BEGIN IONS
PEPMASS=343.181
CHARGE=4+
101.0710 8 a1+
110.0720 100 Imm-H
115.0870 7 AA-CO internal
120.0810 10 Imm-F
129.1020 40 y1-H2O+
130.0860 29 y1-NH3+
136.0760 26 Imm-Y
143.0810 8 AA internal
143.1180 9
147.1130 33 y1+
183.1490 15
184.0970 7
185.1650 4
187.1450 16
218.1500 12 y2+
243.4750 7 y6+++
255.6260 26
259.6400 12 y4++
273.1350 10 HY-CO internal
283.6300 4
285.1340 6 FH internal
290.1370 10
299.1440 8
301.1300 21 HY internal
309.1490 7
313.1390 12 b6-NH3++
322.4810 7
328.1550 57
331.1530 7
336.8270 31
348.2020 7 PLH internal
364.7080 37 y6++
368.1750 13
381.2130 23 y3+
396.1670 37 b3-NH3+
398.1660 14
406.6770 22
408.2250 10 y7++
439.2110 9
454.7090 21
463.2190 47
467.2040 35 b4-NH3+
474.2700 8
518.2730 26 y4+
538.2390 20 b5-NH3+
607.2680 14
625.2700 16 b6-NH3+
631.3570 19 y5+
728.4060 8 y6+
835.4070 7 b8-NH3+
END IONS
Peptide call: QFHAASPLHYAK, firm
Modifications: none
Molecular formula: C64H92N18O16
Calculated mass: 1368.6939 Da
Matched intensity: 62%
Bonds covered: 7 of 11
Protein match: BTB/POZ domain-containing protein 17 (Btbd17, Q9DB72)
Position in protein: 291-302
Protein's organism: Mus musculus
Peptide ends: one end was not made by the enzyme
Order taken from the database: Q1-A5

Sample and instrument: Species of origin: Mus musculus. Experimental condition: material: brain. Proteins were digested with trypsin. The spectra were recorded on Q Exactive.